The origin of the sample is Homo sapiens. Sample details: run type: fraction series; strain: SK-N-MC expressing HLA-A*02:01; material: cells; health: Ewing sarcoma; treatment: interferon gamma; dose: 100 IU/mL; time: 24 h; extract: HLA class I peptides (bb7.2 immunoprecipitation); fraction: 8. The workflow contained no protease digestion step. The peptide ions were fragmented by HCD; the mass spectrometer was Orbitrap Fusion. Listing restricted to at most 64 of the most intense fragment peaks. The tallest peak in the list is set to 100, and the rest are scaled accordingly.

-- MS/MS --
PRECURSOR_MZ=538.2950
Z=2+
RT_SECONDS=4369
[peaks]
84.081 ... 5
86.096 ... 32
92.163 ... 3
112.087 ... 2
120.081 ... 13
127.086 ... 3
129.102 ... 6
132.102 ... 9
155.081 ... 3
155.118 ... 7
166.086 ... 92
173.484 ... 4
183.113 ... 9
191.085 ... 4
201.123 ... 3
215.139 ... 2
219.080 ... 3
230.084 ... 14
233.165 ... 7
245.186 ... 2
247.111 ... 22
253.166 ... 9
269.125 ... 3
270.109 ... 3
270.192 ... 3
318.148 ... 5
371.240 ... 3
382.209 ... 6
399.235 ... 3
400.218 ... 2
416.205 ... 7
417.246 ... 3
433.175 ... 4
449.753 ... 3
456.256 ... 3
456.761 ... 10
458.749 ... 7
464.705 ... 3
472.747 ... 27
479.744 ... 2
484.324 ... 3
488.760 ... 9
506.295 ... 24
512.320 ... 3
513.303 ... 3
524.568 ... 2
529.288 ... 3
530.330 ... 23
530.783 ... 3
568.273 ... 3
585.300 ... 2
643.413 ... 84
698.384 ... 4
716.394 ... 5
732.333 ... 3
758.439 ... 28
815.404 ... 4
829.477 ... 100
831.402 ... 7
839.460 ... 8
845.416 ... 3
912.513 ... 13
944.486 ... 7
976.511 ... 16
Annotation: {"132.102": "y1 +I", "245.186": "y2 +L", "530.330": "y4 +RE", "643.413": "y5 +I", "758.439": "y6 +D", "829.477": "y7 +A", "976.511": "y8 +M[+15.9949]", "488.760": "y8²⁺", "247.111": "b2 +VM[+15.9949]", "318.148": "b3 +A", "433.175": "b4 +D", "831.402": "b7 +IRE", "416.205": "b7²⁺", "944.486": "b8 +L", "472.747": "b8²⁺", "512.320": "y4-H2O", "513.303": "y4-NH3", "912.513": "y8-CH4SO", "456.761": "y8-CH4SO²⁺", "183.113": "b2-CH4SO", "506.295": "precursor-CH4SO²⁺", "529.288": "precursor-H2O²⁺", "191.085": "internal M[+15.9949]A-CO", "219.080": "internal M[+15.9949]A", "270.192": "internal IR", "399.235": "internal IRE", "456.256": "internal ADIR", "86.096": "L/I immonium", "112.087": "R-NH3 immonium"}
Assignment: VM[+15.9949]ADIRELI
Assignment confidence: secure
Modified residues: oxidation on M2
Calculated mass: 1074.5743 Da
Mass error: +1.0 ppm
Explained intensity: 66%
Cleavages seen: 7 of 8
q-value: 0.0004
Source protein: GPN-loop GTPase 3 (GPN3, Q9UHW5)
Protein positions: 50-58
Precursor neutral mass: 1074.575 Da